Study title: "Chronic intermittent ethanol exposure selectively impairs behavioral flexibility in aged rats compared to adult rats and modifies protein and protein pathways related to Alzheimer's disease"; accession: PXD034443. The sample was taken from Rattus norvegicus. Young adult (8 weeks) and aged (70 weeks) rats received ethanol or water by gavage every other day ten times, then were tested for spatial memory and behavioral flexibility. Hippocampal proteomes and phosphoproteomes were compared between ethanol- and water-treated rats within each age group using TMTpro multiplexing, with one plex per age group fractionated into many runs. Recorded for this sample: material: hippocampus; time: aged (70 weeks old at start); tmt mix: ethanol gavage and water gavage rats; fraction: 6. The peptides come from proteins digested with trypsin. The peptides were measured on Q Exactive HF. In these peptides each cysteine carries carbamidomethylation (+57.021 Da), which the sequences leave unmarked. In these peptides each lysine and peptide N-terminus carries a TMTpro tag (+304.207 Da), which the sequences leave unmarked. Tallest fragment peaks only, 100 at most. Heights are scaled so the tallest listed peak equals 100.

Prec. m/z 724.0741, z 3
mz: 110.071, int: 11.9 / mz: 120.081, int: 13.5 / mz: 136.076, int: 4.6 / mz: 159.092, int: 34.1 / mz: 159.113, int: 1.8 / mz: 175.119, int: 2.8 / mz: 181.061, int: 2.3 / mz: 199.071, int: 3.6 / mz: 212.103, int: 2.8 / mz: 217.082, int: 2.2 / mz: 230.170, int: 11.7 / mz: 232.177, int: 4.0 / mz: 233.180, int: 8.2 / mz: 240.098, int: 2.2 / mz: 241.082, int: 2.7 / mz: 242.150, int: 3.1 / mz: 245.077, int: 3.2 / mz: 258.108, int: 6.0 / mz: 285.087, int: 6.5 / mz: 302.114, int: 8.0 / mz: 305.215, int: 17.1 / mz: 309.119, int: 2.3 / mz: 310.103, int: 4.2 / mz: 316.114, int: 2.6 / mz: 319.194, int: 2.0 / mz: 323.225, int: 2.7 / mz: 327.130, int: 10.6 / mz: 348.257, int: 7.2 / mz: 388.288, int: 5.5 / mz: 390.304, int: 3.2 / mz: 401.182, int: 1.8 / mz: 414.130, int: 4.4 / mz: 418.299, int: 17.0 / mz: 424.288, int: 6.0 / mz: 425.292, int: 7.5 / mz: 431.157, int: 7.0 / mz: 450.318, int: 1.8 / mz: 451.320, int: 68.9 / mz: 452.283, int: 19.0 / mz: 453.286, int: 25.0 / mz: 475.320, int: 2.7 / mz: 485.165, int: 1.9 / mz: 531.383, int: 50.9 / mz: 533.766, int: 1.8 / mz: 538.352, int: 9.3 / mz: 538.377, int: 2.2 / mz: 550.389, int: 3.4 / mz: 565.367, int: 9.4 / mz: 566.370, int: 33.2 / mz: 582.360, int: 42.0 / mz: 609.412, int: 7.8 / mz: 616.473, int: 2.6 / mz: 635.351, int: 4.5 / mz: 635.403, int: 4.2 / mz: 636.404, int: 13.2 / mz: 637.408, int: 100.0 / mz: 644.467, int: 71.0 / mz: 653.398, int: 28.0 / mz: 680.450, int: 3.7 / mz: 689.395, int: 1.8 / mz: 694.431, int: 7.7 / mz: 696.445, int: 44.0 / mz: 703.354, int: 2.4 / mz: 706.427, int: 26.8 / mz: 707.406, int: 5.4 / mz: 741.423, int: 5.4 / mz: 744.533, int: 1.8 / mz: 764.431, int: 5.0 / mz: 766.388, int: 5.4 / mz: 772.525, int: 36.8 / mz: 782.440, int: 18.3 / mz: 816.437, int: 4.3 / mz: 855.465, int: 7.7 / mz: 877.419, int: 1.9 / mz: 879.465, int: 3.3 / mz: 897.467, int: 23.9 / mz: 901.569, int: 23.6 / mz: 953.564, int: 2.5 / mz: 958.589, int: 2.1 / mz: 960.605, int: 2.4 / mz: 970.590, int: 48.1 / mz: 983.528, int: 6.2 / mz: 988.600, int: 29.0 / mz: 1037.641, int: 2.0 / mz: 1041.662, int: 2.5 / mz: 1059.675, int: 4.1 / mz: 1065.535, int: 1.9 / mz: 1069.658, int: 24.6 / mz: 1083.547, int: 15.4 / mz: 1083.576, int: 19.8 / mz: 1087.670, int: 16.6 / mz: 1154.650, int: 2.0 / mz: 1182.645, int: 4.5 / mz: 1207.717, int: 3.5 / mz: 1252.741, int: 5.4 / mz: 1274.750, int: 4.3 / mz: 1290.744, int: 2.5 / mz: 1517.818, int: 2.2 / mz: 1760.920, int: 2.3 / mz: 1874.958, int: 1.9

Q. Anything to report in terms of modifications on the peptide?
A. None to report.

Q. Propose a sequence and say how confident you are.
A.
1) LLIQESVWDEAMK [confident]

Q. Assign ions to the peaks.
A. 159.092 is imm(W), 199.071 is int ES-H2O, 217.082 is int ES, 240.098 is int QE-H2O, 242.150 is int IQ, 245.077 is int DE, 258.108 is int QE, 302.114 is int WD, 305.215 is tag ion, 316.114 is int DEA, 390.304 is a1, 401.182 is int VWD, 418.299 is b1, 431.157 is int WDE, 451.320 is y1, 531.383 is b2, 533.766 is y6-NH3²⁺, 582.360 is y2, 616.473 is a3, 644.467 is b3, 653.398 is y3, 744.533 is a4, 764.431 is y4-H2O, 772.525 is b4, 782.440 is y4, 879.465 is y5-H2O, 897.467 is y5, 901.569 is b5, 960.605 is a6, 970.590 is b6-H2O, 988.600 is b6, 1059.675 is a7, 1065.535 is y6-H2O, 1069.658 is b7-H2O, 1083.547 is y6, 1087.670 is b7, 1517.818 is b10

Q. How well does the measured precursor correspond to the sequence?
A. Expected m/z 724.0740; deviation +0.2 ppm.